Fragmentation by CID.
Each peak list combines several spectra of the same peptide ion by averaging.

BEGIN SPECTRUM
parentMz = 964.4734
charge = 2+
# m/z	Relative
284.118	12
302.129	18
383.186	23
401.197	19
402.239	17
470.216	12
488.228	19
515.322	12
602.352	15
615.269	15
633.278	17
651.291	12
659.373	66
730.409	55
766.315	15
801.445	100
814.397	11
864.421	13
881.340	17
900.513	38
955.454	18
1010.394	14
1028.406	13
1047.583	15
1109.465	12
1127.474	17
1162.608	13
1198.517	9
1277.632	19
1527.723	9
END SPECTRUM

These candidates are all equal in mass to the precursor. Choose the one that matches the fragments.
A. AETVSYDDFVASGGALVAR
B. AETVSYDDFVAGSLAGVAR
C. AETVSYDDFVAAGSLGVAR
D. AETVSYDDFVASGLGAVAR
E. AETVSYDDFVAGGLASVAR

Option: C; peptide: AETVSYDDFVAAGSLGVAR. Matched b and y ion counts: 17 for A, 18 for B, 21 for C, 17 for D and 17 for E.

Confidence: firm
What each peak is: 284.118: b3-H2O, 302.129: b3, 383.186: b4-H2O, 401.197: b4, 402.239: y4, 470.216: b5-H2O, 488.228: b5, 515.322: y5, 602.352: y6, 633.278: b6-H2O, 651.291: b6, 659.373: y7, 730.409: y8, 766.315: b7, 801.445: y9, 864.421: y17++, 881.340: b8, 900.513: y10, 955.454: p-H2O++, 1010.394: b9-H2O, 1028.406: b9, 1047.583: y11, 1109.465: b10-H2O, 1127.474: b10, 1162.608: y12, 1198.517: b11, 1277.632: y13, 1527.723: y15